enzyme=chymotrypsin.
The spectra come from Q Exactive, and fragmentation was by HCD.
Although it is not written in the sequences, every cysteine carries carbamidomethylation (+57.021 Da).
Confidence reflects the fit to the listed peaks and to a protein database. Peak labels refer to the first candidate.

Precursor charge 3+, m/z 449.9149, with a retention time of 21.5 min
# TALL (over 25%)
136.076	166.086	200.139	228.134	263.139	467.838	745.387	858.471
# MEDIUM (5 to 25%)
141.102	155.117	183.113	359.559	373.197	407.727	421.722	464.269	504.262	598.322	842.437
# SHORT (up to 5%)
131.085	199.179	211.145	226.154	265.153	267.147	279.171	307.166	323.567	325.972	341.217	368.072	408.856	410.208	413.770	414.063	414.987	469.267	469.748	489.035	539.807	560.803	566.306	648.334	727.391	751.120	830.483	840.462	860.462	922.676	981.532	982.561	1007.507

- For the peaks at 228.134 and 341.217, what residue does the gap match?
  With a residue mass of 113.084, leucine or isoleucine (L/I) matches the gap of 113.083.

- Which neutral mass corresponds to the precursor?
  (m/z − 1.00728) × 3 = 1346.723 Da.

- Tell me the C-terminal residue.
  Phenylalanine, F.

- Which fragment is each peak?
  166.086	y1
263.139	y2
410.208	y3
504.262	y8++
560.803	y9++
228.134	b2
341.217	b3
200.139	a2
211.145	int(LP)
226.154	int(PK)
598.322	int(PKKDE)
745.387	int(PKKDEF)

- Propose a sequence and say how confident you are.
  NILPKKDEFPF, 99%

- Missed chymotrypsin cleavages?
  No site was missed.

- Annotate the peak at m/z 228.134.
  m/z 228.134 is labelled b2, which refers to the first 2 residues (NI), charge 1+.

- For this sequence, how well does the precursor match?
  Compared with the calculated m/z (449.9151), the error amounts to -0.4 ppm.